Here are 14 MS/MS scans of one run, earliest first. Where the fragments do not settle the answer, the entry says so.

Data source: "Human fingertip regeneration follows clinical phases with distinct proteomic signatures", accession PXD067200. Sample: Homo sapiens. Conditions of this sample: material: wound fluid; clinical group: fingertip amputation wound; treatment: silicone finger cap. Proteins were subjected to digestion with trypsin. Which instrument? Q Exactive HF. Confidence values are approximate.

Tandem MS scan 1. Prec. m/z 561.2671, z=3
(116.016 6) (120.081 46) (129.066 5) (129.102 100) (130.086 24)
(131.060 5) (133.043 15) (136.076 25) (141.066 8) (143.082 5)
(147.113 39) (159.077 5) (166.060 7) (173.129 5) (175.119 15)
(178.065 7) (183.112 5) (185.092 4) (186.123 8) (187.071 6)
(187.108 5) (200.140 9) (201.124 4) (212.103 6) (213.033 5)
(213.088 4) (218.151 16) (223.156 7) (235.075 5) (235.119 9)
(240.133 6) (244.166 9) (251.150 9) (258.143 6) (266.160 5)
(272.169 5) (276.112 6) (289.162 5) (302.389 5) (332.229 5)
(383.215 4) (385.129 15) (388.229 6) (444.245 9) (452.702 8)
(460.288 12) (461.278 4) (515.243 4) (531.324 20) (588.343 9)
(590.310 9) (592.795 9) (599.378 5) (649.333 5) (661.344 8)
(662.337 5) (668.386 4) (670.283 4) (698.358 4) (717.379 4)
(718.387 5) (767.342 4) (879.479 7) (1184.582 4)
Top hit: SC(cam)HLAM(diox)APNHAVVSR
Reliability: 0.40
Labelled peaks: 175.12 y1, 460.29 y4, 531.32 y5, 668.39 y6, 879.48 y8, 1184.58 y11, 592.80 y11^2, 649.33 y12^2, 385.13 b3, 133.04 immonium C(cam)

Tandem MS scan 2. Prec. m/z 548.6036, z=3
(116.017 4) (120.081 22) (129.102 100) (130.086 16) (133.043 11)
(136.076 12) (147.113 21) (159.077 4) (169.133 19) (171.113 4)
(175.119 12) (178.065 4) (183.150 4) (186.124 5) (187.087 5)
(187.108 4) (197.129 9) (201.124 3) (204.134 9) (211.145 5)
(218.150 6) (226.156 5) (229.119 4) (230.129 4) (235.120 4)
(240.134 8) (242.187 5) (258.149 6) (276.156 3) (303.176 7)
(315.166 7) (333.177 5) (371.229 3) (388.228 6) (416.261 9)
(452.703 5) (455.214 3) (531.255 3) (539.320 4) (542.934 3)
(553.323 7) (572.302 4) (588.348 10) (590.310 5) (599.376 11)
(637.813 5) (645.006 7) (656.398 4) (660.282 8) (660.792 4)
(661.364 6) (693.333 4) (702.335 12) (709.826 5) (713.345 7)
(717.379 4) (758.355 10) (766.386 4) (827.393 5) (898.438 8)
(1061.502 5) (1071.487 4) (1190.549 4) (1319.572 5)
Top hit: unidentified

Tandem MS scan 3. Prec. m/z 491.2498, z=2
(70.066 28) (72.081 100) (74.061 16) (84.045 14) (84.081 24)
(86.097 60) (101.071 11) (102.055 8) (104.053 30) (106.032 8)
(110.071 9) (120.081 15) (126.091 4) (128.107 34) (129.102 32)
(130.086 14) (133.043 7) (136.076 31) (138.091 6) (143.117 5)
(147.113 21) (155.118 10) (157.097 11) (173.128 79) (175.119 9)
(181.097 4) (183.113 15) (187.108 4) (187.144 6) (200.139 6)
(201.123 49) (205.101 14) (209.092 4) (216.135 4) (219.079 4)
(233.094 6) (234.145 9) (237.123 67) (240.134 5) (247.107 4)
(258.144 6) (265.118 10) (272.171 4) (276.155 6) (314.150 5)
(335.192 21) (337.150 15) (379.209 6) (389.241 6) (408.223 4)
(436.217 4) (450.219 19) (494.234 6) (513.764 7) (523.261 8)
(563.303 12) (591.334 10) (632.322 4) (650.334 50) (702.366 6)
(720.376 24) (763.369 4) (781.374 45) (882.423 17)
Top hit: no peptide assigned

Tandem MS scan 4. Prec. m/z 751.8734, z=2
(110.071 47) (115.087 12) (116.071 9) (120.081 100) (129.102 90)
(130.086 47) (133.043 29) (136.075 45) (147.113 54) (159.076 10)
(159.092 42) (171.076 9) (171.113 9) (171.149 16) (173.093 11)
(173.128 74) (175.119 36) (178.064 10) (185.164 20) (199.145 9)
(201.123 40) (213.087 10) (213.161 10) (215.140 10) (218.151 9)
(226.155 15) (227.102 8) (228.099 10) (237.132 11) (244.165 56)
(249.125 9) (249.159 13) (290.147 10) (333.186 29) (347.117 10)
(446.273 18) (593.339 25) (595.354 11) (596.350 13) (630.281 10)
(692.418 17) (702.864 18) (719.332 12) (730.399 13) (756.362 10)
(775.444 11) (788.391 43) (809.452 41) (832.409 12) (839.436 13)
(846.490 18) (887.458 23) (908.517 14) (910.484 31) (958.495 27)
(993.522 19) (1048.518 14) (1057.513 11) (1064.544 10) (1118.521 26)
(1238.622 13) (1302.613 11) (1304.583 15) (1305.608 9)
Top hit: VVWC(cam)AVGE(cam)QELR
Reliability: 0.35
Next best: VVWC(cam)AVGEQE(cam)LR, 0.35
The fragments leave the site open.
Labelled peaks under the best match: 175.12 y1, 788.39 y6, 887.46 y7, 958.50 y8, 1118.52 y9, 199.15 b2, 171.15 a2, 133.04 immonium C(cam), 159.09 immonium W

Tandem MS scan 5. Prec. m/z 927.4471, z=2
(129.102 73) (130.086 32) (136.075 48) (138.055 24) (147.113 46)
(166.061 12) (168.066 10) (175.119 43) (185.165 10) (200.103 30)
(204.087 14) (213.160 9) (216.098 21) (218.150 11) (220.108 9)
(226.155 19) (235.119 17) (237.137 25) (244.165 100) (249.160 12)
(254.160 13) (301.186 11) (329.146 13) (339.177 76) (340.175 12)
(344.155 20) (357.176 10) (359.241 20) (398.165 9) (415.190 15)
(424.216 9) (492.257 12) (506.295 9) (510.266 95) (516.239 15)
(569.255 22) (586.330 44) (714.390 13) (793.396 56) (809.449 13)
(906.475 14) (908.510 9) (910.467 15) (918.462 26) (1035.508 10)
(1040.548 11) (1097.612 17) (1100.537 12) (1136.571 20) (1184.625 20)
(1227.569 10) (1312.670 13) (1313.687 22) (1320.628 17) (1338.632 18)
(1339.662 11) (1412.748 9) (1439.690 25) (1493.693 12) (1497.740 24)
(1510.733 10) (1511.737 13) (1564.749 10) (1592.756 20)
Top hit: SGAQATW(ox)TELPWPHEK
Reliability: 0.90
Labelled peaks: 147.11 y1, 510.27 y4, 793.40 y6, 906.48 y7, 1035.51 y8, 1136.57 y9, 1338.63 y10, 1439.69 y11, 1510.73 y12, 216.10 b3, 344.16 b4, 415.19 b5, 516.24 b6, 129.10 y1-H2O, 130.09 y1-NH3, 492.26 y4-H2O, 1320.63 y10-H2O, 1493.69 y12-NH3, 398.17 b5-NH3, 1511.74 y12 iso1

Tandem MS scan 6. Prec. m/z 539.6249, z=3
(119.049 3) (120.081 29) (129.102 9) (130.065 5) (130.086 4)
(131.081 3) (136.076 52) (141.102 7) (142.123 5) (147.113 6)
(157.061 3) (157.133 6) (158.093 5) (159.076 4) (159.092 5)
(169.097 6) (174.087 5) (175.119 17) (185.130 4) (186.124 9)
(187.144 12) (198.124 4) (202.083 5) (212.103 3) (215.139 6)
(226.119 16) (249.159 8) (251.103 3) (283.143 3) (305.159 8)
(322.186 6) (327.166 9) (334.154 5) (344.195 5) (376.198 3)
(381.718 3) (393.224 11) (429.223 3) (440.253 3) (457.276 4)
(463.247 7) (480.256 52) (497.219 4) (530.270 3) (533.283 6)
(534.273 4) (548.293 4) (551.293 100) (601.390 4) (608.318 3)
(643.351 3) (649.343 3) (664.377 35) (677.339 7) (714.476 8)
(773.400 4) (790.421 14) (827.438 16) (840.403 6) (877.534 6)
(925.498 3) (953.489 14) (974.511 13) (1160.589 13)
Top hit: ITGK(cam)WFYIASAFR
Reliability: 0.65
Next best: (cam)-ITGKWFYIASAFR, 0.05
The fragments leave the site open.
Labelled peaks under the best match: 175.12 y1, 322.19 y2, 393.22 y3, 480.26 y4, 551.29 y5, 664.38 y6, 827.44 y7, 974.51 y8, 1160.59 y9, 215.14 b2, 457.28 b4, 643.35 b5, 790.42 b6, 953.49 b7, 158.09 y1-NH3, 305.16 y2-NH3, 376.20 y3-NH3, 533.28 y5-H2O, 534.27 y5-NH3, 440.25 b4-NH3, 773.40 b6-NH3, 187.14 a2, 925.50 a7, 131.08 int TG-CO, 157.13 int IA-CO, 159.08 int TG, 185.13 int IA, 334.15 int WF, 344.20 int TGK(cam), 429.22 int GK(cam)W, 497.22 int WFY, 530.27 int TGK(cam)W, 120.08 immonium F, 136.08 immonium Y, 159.09 immonium W

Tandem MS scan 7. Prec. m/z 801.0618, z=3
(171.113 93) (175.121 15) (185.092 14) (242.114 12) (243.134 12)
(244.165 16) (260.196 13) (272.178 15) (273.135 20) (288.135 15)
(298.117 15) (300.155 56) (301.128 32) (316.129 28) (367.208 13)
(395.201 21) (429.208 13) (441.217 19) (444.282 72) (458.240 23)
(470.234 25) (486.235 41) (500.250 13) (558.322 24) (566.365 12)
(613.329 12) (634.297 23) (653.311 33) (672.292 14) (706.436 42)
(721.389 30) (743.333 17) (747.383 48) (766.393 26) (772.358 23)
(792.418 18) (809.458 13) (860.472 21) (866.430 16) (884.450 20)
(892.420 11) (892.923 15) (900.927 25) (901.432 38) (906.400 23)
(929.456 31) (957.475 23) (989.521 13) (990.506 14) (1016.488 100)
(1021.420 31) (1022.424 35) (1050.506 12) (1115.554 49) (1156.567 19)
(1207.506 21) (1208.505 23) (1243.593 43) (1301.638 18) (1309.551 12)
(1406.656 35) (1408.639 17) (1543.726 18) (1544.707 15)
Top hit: GLEWIGSIYYSGSTYYNPSLK selected as M+3
Reliability: 0.90
Labelled peaks: 260.20 y2, 444.28 y4, 558.32 y5, 721.39 y6, 884.45 y7, 171.11 b2, 300.16 b3, 486.24 b4, 458.24 a4

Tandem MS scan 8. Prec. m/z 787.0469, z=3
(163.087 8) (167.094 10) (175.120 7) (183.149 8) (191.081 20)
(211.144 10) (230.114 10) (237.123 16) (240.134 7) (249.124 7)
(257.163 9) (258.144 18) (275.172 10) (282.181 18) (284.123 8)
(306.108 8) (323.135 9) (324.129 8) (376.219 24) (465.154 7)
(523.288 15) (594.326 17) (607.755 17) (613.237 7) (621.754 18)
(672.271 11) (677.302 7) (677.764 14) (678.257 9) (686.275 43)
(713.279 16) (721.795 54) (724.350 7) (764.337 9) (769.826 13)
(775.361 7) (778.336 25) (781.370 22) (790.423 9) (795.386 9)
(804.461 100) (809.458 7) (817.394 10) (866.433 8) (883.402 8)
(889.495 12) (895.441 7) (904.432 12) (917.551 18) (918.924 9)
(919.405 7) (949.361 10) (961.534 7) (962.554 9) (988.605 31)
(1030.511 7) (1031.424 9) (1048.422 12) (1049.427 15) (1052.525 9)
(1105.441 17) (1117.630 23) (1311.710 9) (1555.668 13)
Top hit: KGDTFSC(cam)MVGHEALPLAFTQK with a sodium ion in place of a proton (+21.982 Da); the site is not settled
Reliability: 0.90
Labelled peaks: 275.17 y2, 376.22 y3, 523.29 y4, 594.33 y5, 804.46 y7, 917.55 y8, 1117.63 y10, 1311.71 y12, 323.14 b3, 949.36 b8, 1048.42 b9, 1105.44 b10, 621.75 b11^2, 686.28 b12^2, 721.80 b13^2, 1555.67 b14, 778.34 b14^2, 883.40 b16^2, 918.92 b17^2, 257.16 y2-H2O, 258.14 y2-NH3, 306.11 b3-NH3, 613.24 b11-NH3^2, 677.76 b12-NH3^2, 713.28 b13-NH3^2, 769.83 b14-NH3^2, 781.37 parent-NH3^3, 183.15 int LP-CO, 211.14 int LP, 230.11 int TQ, 249.12 int TF, 282.18 int ALP, 324.13 int GHE, 1049.43 b9 iso1

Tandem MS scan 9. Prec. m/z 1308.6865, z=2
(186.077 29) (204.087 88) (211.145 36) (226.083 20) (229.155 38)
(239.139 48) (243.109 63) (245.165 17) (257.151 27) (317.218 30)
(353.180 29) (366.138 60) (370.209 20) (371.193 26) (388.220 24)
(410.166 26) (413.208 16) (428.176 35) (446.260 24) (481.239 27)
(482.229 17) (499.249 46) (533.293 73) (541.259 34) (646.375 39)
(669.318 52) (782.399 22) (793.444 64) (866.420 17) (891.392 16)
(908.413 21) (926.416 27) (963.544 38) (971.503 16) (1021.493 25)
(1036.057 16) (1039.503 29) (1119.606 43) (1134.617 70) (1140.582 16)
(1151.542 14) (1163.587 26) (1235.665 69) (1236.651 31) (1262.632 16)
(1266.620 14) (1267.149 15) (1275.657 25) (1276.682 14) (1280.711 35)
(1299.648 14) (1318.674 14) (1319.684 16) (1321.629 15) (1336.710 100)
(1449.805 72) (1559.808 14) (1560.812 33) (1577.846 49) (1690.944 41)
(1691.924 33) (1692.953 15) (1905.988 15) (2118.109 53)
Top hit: (ac)-TLNQPDSQLQLTTGNGLFLSEGLK
Reliability: 0.50
Labelled peaks: 317.22 y3, 446.26 y4, 533.29 y5, 646.38 y6, 793.44 y7, 963.54 y9, 1134.62 y11, 1235.67 y12, 1336.71 y13, 1449.81 y14, 1577.85 y15, 1690.94 y16, 2118.11 y20, 257.15 b2, 371.19 b3, 499.25 b4, 926.42 b8, 1039.50 b9, 1319.68 y13-NH3, 1560.81 y15-NH3, 239.14 b2-H2O, 353.18 b3-H2O, 481.24 b4-H2O, 482.23 b4-NH3, 908.41 b8-H2O, 1021.49 b9-H2O, 1262.63 b11-H2O, 229.16 a2, 243.11 int NQ, 370.21 int QLQ, 428.18 int QPDS, 541.26 int PDSQL, 669.32 int PDSQLQ

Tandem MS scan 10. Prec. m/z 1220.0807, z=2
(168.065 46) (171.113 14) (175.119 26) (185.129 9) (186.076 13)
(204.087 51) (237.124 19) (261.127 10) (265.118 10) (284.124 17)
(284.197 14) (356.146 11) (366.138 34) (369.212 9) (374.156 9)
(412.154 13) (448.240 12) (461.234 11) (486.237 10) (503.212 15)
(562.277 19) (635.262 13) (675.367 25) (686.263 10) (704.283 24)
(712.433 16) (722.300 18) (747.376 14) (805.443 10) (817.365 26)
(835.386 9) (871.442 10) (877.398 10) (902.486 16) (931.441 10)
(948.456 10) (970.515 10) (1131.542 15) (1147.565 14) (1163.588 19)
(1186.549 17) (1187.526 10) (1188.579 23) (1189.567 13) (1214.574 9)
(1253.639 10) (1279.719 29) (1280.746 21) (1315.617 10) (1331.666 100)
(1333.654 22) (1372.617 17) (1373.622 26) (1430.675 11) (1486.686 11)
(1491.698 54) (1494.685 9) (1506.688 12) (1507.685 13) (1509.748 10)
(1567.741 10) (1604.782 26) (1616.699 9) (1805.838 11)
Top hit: (ac)-ETTFNSLLC(cam)PSGGEVSEELSLK
Reliability: 0.35
Labelled peaks: 805.44 y7, 1147.57 y11, 1331.67 y13, 1491.70 y14, 1604.78 y15, 374.16 b3, 635.26 b5, 722.30 b6, 835.39 b7, 948.46 b8, 356.15 b3-H2O, 503.21 b4-H2O, 704.28 b6-H2O, 817.37 b7-H2O, 931.44 b8-NH3, 1187.53 b10-H2O, 1616.70 b15-H2O

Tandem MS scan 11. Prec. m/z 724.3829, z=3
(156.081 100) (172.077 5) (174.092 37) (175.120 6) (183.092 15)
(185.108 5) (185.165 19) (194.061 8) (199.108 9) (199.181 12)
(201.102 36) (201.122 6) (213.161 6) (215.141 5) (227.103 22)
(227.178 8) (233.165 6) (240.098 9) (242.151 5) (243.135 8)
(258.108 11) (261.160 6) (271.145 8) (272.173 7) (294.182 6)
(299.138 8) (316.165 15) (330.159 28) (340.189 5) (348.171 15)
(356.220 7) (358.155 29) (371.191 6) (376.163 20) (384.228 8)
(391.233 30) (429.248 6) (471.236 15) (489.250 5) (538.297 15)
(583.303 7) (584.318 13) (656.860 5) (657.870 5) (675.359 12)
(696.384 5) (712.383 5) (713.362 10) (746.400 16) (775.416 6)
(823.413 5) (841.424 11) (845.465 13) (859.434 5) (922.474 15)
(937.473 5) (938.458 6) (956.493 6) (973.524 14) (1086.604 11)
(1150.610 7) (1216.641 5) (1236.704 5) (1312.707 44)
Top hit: (ac)-WFLLEQPEIQVAHFPFK
Reliability: 0.85
Labelled peaks: 294.18 y2, 391.23 y3, 538.30 y4, 675.36 y5, 746.40 y6, 845.47 y7, 973.52 y8, 1086.60 y9, 1312.71 y11, 656.86 y11^2, 376.16 b2, 489.25 b3, 859.43 b6, 956.49 b7, 712.38 y12-NH3^2, 358.16 b2-H2O, 471.24 b3-H2O, 584.32 b4-H2O, 713.36 b5-H2O, 841.42 b6-H2O, 938.46 b7-H2O, 201.10 a1, 348.17 a2, 199.11 int PE-CO, 215.14 int LE-CO, 227.10 int PE, 233.17 int FL-CO, 240.10 int EQ-H2O, 242.15 int IQ, 243.14 int LE, 258.11 int EQ, 261.16 int FL, 340.19 int PEI, 356.22 int LLE, 371.19 int LEQ

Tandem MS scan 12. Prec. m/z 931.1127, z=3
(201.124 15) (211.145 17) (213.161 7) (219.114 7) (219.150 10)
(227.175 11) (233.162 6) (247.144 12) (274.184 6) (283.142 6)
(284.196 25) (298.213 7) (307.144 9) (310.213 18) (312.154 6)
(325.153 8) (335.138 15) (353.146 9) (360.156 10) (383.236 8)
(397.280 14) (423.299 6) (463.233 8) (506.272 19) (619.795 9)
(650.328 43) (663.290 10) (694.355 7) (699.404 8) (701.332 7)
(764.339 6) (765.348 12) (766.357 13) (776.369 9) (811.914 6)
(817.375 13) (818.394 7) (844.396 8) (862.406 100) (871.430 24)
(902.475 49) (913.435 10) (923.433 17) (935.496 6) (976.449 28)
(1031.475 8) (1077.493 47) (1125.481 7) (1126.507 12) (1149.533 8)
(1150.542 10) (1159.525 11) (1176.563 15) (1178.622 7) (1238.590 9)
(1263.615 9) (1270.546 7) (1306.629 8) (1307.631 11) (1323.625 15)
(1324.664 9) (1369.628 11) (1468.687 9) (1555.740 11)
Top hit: (ac)-YFKPGMPFDLMVFVTNPDGSPAYR
Reliability: 0.75
Labelled peaks: 506.27 y4, 650.33 y6, 765.35 y7, 862.41 y8, 976.45 y9, 1077.49 y10, 1176.56 y11, 1323.63 y12, 353.15 b2, 766.36 b6, 1238.59 b10, 619.80 b10^2, 1369.63 b11, 1468.69 b12, 844.40 y8-H2O, 1159.53 y11-NH3, 1306.63 y12-NH3, 335.14 b2-H2O, 463.23 b3-H2O, 325.15 a2, 201.12 int VT, 219.15 int VF-CO, 247.14 int VF, 360.16 int PFD, 1307.63 y12-NH3 iso1

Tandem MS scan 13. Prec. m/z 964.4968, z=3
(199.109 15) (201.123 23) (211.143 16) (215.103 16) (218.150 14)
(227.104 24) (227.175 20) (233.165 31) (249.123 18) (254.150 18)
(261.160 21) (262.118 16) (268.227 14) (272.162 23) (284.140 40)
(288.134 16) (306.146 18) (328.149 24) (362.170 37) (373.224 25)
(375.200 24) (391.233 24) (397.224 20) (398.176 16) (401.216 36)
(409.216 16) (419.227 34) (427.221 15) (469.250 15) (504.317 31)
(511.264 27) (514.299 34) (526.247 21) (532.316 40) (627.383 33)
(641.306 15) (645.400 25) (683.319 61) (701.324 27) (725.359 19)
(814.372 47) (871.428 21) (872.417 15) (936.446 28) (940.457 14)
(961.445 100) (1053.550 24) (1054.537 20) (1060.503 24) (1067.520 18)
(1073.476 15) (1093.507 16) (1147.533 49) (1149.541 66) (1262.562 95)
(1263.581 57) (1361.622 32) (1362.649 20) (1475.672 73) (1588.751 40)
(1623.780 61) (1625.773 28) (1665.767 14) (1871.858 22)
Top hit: LGTFILLFNPWLNVDSVFMGNHAER selected as M+1
Reliability: 0.98
Labelled peaks: 375.20 y3, 683.32 y6, 814.37 y7, 961.45 y8, 1060.50 y9, 1147.53 y10, 1262.56 y11, 1361.62 y12, 1475.67 y13, 1588.75 y14, 1871.86 y16, 936.45 y16^2, 272.16 b3, 419.23 b4, 532.32 b5, 645.40 b6, 254.15 b3-H2O, 401.22 b4-H2O, 514.30 b5-H2O, 627.38 b6-H2O, 391.23 a4, 504.32 a5, 215.10 int VD, 227.18 int IL, 233.17 int FI-CO, 249.12 int TF, 261.16 int FI, 262.12 int FN, 284.14 int PW, 288.13 int GTF-H2O, 306.15 int GTF, 397.22 int PWL, 511.26 int NPWL, 725.36 int PWLNVD

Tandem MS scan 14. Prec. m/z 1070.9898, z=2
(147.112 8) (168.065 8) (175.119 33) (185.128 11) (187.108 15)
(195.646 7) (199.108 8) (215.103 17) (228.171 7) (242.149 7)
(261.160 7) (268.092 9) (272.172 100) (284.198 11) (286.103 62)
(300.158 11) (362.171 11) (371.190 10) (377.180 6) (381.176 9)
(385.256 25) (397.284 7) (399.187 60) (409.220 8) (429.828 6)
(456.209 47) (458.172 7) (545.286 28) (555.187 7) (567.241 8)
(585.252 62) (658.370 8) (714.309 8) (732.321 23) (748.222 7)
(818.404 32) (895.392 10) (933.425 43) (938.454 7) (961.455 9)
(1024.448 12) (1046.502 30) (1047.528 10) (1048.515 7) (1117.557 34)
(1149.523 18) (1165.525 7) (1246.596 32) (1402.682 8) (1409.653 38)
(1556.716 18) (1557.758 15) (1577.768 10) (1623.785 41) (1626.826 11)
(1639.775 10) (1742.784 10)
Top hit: (fo)-EQLGEFYEALDC(cam)LC(cam)IPR
Reliability: 0.90
Labelled peaks: 175.12 y1, 272.17 y2, 385.26 y3, 545.29 y4, 658.37 y5, 818.40 y6, 933.43 y7, 1117.56 y9, 1246.60 y10, 1409.65 y11, 1556.72 y12, 1742.78 y14, 286.10 b2, 399.19 b3, 456.21 b4, 585.25 b5, 732.32 b6, 268.09 b2-H2O, 381.18 b3-H2O, 567.24 b5-H2O, 714.31 b6-H2O, 371.19 a3, 185.13 int AL, 242.15 int QL, 300.16 int LGE